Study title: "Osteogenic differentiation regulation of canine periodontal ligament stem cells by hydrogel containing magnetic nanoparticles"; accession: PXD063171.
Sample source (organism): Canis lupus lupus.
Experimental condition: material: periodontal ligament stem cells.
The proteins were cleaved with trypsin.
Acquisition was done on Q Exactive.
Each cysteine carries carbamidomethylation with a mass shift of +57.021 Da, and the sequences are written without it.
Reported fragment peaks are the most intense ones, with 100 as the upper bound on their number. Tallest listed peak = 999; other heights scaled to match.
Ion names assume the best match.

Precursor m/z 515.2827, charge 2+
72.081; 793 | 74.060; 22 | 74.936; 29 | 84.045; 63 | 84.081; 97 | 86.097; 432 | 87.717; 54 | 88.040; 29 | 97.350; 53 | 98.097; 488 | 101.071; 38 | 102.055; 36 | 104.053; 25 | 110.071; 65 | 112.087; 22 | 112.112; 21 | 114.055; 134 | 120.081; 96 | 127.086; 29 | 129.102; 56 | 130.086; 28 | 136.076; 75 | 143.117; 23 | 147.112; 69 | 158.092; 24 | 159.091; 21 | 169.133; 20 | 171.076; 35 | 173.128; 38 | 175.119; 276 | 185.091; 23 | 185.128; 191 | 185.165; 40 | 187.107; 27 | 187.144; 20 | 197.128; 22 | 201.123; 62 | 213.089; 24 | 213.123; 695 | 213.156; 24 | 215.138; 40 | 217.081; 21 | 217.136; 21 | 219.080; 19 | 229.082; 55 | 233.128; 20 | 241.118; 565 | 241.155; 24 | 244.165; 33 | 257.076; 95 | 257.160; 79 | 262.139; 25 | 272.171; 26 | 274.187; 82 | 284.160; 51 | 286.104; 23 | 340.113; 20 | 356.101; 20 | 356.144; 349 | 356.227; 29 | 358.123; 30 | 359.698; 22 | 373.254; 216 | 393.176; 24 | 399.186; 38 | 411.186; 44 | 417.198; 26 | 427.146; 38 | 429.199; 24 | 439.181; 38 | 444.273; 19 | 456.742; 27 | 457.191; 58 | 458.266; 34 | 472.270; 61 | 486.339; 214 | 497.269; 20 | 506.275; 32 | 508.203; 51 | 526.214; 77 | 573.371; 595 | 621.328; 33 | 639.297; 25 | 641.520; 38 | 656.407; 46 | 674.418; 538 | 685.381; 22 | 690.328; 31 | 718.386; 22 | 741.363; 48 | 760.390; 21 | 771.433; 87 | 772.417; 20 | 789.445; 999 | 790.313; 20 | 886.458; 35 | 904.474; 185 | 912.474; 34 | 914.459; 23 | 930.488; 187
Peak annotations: 72.081 -> imm(V), 74.060 -> imm(T), 86.097 -> imm(L/I), 88.040 -> imm(D), 98.097 -> a(1), 112.087 -> imm(R-NH3), 158.092 -> y(1)-NH3, 173.128 -> int. SI-CO, 175.119 -> y(1), 201.123 -> int. SI, 213.123 -> a(2), 217.081 -> int. DT, 241.118 -> b(2), 257.160 -> y(2)-NH3, 274.187 -> y(2), 356.144 -> b(3), 356.227 -> y(3)-NH3, 373.254 -> y(3), 417.198 -> int. DTSI, 429.199 -> a(4), 439.181 -> b(4)-H2O, 457.191 -> b(4), 486.339 -> y(4), 506.275 -> p-H2O(2+), 526.214 -> b(5)-H2O, 573.371 -> y(5), 639.297 -> b(6)-H2O, 656.407 -> y(6)-H2O, 674.418 -> y(6), 771.433 -> y(7)-H2O, 772.417 -> y(7)-NH3, 789.445 -> y(7), 886.458 -> y(8)-H2O, 904.474 -> y(8)
Interpretation: [Delta:H(2)C(2)]-VDDTSIVVR
Est. probability: 85%
Modified residues: an acetaldehyde adduct on the N-terminus | Monoisotopic mass: 1028.5502 Da | Share of listed intensity explained: 72% | Backbone bonds with an ion: 8 of 8 | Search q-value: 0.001 | Protein: Fibronectin (FN1, Q28275) | Residues: 786-794 | Order taken from the database: none